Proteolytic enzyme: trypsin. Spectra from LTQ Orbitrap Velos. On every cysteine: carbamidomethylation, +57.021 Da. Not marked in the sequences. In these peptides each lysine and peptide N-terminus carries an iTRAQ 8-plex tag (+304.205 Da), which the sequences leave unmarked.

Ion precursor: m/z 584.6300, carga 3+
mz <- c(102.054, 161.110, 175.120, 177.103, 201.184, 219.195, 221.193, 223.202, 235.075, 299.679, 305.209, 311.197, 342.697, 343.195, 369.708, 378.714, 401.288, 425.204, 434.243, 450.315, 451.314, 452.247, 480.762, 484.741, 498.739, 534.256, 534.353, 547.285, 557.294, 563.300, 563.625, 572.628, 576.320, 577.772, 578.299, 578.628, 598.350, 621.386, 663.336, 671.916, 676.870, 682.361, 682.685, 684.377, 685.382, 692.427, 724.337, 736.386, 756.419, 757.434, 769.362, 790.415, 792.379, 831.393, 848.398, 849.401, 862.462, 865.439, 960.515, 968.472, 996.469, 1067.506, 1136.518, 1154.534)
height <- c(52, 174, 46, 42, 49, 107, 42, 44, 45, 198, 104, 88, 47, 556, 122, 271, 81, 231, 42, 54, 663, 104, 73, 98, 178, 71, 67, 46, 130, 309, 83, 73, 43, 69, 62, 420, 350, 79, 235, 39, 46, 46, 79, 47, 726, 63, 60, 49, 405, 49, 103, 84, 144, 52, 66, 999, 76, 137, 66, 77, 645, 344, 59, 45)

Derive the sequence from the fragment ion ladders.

The precursor at m/z 584.6300, charge 3+, has a neutral mass of 1750.868 Da.

With water plus a proton (19.018) as the starting point, the y ladder from the C-terminus reads:
y1 451.314: +432.296 = K(+304.21)
y2 598.350: +147.036 = M(+15.99)
y3 685.382: +87.032 = S
y4 756.419: +71.037 = A
y6 960.515: +204.096 = possibly F + G (order not shown)
Last y -> MH+ (whole peptide): 791.36 = a stretch that the mass alone does not identify

The b-ion series, read from the N-terminus, with a start of 1.007 (one proton):
b(n) 663.336: +662.329 = a stretch that the mass alone does not identify
b(n) 792.379: +129.043 = E
b(n) 849.401: +57.022 = G
b(n) 996.469: +147.068 = F
b(n) 1067.506: +71.037 = A
b(n) 1154.534: +87.028 = S
Delta mass, final b ion to full peptide (MH+ minus water): 579.33 = possibly K(+304.21) + M(+15.99) (order not shown)

These singly charged ions give only part of the sequence: <662.329>EGFASM(ox)K.

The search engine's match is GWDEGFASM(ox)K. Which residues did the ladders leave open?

(itraq8)-GWD accounts for the 662.329 gap (calc. 662.333).
The peptide's calculated mass is 1750.881 Da.

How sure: near certain, 99%
Identified fragments: 849.401 (b5), 685.382 (y3), 451.314 (y1), 996.469 (b6), 343.195 (y3^2), 578.628 (precursor-H2O^3), 756.419 (y4), 598.350 (y2), 1067.506 (b7), 563.300 (precursor-CH4SO^3), 378.714 (y4^2), 663.336 (b3), 299.679 (y2^2), 792.379 (b4), 369.708 (y4-H2O^2), 305.209 (whole tag), 452.247 (y5^2), 311.197 (y3-CH4SO^2), 621.386 (y3-CH4SO), 968.472 (a6), 480.762 (y6^2), 534.353 (y2-CH4SO), 960.515 (y6), 1136.518 (b8-H2O), 831.393 (b5-H2O), 102.054 (immonium E), 1154.534 (b8), 235.075 (SM(ox) internal)